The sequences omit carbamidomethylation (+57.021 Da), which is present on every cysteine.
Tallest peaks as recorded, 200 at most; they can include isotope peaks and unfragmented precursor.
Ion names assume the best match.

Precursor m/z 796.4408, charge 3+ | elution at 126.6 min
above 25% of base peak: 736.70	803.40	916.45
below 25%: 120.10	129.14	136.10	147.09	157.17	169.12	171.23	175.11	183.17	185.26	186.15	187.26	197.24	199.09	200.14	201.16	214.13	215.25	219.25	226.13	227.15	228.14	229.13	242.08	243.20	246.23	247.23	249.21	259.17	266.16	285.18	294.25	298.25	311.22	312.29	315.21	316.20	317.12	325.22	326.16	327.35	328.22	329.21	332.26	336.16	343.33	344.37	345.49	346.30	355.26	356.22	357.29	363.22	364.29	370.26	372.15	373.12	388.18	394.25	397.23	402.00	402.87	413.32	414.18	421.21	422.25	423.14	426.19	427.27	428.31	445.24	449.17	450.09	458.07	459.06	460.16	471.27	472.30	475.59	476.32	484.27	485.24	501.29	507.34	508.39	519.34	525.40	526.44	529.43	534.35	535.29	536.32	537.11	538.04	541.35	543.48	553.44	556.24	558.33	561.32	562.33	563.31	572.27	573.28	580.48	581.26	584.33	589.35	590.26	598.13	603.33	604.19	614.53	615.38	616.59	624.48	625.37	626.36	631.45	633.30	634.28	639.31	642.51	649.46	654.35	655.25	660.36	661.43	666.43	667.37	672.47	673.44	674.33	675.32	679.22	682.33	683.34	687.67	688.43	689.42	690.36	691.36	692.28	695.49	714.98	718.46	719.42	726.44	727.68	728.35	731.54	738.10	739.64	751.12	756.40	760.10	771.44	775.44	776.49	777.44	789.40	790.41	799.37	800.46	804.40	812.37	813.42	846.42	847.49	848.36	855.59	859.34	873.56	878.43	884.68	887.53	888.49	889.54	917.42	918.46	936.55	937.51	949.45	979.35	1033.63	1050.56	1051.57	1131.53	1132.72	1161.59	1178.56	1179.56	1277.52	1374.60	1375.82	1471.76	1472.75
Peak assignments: 175.11 [y1] | 363.22 [y3] | 476.32 [y4] | 589.35 [y5] | 660.36 [y6] | 789.40 [y7] | 936.55 [y8] | 1050.56 [y9] | 1178.56 [y10] | 1471.76 [y13] | 736.70 [y13²⁺] | 336.16 [b3] | 449.17 [b4] | 562.33 [b5] | 633.30 [b6] | 690.36 [b7] | 803.40 [b8] | 916.45 [b9] | 136.10 [a1] | 775.44 [a8] | 120.10 [F immonium] | 364.29 [y3 M+1] | 450.09 [b4 M+1] | 563.31 [b5 M+1] | 590.26 [y5 M+1] | 634.28 [b6 M+1] | 661.43 [y6 M+1] | 691.36 [b7 M+1] | 790.41 [y7 M+1] | 804.40 [b8 M+1] | 917.42 [b9 M+1] | 937.51 [y8 M+1] | 1051.57 [y9 M+1] | 1179.56 [y10 M+1] | 1472.75 [y13 M+1]
Likeliest peptide: [Delta:H(2)C(2)]-HGDLLAGLLPPVQNFEALLSTR
Confidence: 85%
Mods: an acetaldehyde adduct on the N-terminus | Theoretical neutral mass: 2386.3009 Da | Share of listed intensity explained: 52% | Backbone bonds with an ion: 16 of 21 | Measured neutral mass: 2386.301 Da | Residues the ladder does not order: H1-D3, P10-V12, S20-T21

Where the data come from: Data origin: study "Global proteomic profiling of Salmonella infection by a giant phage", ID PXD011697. Recorded for this sample: organism: Salmonella enterica serovar Typhimurium; material: cells; medium: M9CA medium with glucose. Peptides were produced with trypsin as the protease. Spectra from Orbitrap Fusion Lumos. Expect fragment mass errors of up to 0.5 m/z.